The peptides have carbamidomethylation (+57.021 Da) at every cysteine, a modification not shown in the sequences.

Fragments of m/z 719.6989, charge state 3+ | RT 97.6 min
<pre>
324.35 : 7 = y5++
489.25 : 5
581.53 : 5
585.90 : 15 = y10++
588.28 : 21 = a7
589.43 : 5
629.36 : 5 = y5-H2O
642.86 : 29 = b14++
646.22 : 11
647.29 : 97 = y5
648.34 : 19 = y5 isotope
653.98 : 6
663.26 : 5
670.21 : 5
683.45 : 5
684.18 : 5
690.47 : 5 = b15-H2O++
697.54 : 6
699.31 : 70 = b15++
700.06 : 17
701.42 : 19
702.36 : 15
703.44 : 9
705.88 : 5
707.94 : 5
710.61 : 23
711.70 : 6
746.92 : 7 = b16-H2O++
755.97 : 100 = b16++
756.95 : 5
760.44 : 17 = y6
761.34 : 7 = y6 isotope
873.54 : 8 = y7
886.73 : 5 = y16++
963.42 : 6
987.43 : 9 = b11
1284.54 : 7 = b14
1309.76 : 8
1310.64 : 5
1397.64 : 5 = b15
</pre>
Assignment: GGTGLTEGDQAPEALLPLFDR
How sure: very likely
Other possibilities: n/a
Calculated mass: 2156.0750 Da | Share of listed intensity explained: 71% | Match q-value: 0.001 | Protein match: Molybdenum cofactor biosynthesis protein B (moaB, P0AF00) | Peptide ends: one end was not made by the enzyme

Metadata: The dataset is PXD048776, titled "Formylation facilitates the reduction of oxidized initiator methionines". Sample source (organism): Escherichia coli. The sample: method: C18 nanoLC, Orbitrap Fusion Lumos, positive mode, DDA CID. Peptides were produced with trypsin as the protease. Note that fragmentation was by CID. Low-resolution MS/MS; allow 0.5 m/z on fragment masses.